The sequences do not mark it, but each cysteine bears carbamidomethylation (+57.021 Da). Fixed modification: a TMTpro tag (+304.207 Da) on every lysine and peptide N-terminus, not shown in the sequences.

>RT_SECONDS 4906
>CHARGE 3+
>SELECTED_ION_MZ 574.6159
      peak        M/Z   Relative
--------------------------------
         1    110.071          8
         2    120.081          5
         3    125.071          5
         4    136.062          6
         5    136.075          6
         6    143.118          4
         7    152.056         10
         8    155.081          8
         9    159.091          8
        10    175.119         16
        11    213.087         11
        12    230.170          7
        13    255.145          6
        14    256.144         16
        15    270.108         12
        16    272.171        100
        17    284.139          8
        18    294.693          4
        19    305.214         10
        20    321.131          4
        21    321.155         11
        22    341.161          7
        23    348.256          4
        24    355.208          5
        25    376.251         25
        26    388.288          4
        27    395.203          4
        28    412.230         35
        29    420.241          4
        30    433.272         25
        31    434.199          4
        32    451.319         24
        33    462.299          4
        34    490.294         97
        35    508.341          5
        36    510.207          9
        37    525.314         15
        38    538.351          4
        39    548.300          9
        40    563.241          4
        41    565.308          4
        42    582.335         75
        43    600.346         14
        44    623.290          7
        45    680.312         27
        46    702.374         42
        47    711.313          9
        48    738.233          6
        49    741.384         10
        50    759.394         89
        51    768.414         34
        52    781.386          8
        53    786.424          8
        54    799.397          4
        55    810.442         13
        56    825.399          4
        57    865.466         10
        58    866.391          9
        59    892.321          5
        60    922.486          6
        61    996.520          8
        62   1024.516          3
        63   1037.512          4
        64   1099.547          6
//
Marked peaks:
mz,ion
175.119,y1
272.171,y2
510.207,y4
623.290,y5
680.312,y6
866.391,y7
376.251,b1
433.272,b2
490.294,b3
702.374,b5
759.394,b6
1099.547,b9
255.145,y2-NH3
355.208,y3-H3PO4
412.230,y4-H3PO4
525.314,y5-H3PO4
582.335,y6-H3PO4
768.414,y7-H3PO4
865.466,y8-H3PO4
922.486,y9-H3PO4
1037.512,y10-H3PO4
741.384,b6-H2O
1024.516,b8-H2O
348.256,a1
462.299,a3
155.081,internal-GP
213.087,internal-PD
256.144,internal-PW-CO
270.108,internal-GPD
284.139,internal-PW
341.161,internal-GPW
159.091,imm. W
305.214,whole tag
Suggested sequence: AGGPDGPWGIGT(ph)PR, probability 99%
Modified residues: phosphorylation on T12
Formula: C67[13C]7H114N19[15N]2O24P
Calculated monoisotopic mass: 1720.8259 Da
Error: -0.0 ppm
Backbone bonds with an ion: 11 of 13
Species: Mus musculus
Observed mass: 1720.826 Da
Stretches of unproven order: P4-D5, G11-T12

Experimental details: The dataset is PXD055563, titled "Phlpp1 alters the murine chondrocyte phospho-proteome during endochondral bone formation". The biological source of the sample is Mus musculus. Sample details: material: chondrocytes; extract: phosphopeptide enriched (Fe-NTA); fraction: 07. Proteins were subjected to digestion with trypsin. The experiment used Orbitrap Fusion Lumos as its mass spectrometer.